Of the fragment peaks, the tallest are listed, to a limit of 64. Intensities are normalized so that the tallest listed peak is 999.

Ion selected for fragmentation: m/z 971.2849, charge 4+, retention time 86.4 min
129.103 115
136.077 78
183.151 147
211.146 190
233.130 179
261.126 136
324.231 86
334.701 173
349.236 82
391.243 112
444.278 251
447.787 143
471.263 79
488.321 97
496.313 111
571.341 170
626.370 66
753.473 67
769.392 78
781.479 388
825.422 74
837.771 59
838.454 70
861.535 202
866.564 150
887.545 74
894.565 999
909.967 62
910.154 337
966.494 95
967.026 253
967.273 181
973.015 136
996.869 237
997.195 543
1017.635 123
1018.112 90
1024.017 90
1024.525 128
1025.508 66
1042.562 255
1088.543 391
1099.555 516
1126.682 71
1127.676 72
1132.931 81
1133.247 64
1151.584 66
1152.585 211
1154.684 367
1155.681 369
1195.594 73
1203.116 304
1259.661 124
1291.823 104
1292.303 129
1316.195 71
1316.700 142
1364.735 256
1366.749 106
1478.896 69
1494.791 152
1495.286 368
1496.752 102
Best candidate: RFPVAPLIPYPLITKEDINAIEMEEDKRDLISR
Confidence: firm, 99%
Calculated mass: 3881.0761 Da
Error: +8.9 ppm
Protein's organism: Homo sapiens
Order not fixed by the main ion series: R1-A5, N19-D26, K27-D29, L30-R33
Peaks accounted for: 488.321 (y4), 887.545 (y7 +KRD), 444.278 (y7++), 909.967 (y15++), 966.494 (y16++ +I), 1024.017 (y17++ +D), 1088.543 (y18++ +E), 1152.585 (y19++ +K), 1203.116 (y20++ +T), 1259.661 (y21++ +I), 1316.195 (y22++ +L), 1364.735 (y23++ +P), 910.154 (y23+++), 1494.791 (y25++ +PY), 996.869 (y25+++), 571.341 (b5), 334.701 (b6++ +P), 781.479 (b7 +L), 391.243 (b7++), 894.565 (b8 +I), 447.787 (b8++), 496.313 (b9++ +P), 1154.684 (b10 +Y), 626.370 (b11++ +P), 866.564 (a8), 1126.682 (a10), 967.026 (prec-NH3++++), 183.151 (internal-PL-CO), 211.146 (internal-PL), 233.130 (internal-PY-CO), 261.126 (internal-PY), 324.231 (internal-PLI), 471.263 (internal-IPYP), 136.077 (imm Y), 967.273 (prec-NH3++++ iso1), 997.195 (y25+++ iso1), 1024.525 (y17++ iso1), 1127.676 (a10 iso1), 1155.681 (b10 iso1), 1316.700 (y22++ iso1), 1495.286 (y25++ iso1)

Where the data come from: Species sampled: Homo sapiens. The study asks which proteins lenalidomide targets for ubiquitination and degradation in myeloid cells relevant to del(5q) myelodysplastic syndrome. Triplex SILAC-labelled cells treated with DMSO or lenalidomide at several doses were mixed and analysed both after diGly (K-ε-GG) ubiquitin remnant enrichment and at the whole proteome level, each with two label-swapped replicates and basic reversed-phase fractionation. Experimental condition: extract: whole proteome; method: triplex SILAC (light/medium/heavy), basic reversed-phase fractionation, Q Exactive; silac mix: light lenalidomide 1 uM, medium lenalidomide 10 uM, heavy DMSO; fraction: 03. The digestion used trypsin. The peptide ions were fragmented by HCD.